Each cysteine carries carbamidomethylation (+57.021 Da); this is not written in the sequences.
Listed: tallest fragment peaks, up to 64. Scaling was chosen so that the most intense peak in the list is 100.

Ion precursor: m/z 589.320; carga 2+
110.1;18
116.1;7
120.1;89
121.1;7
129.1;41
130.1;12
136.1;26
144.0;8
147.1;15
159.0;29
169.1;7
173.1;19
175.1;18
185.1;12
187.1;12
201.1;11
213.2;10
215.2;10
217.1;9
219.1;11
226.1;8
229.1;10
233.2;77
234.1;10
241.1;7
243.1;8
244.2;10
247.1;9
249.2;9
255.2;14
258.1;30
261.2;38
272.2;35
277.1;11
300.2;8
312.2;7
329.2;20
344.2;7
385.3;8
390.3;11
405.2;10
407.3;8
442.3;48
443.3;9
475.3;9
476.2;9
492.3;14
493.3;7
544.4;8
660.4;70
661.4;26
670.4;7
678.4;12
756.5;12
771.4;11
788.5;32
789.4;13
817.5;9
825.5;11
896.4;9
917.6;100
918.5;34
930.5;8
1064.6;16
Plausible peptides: none found
Measured neutral mass: 1176.625 Da

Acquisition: The sample is from Homo sapiens. Recorded for this sample: material: cervical cytology cells (ThinPrep liquid-based sample); method: Orbitrap Fusion, DDA. Peptides were produced with trypsin as the protease. Fragment m/z values are accurate only to about 0.5.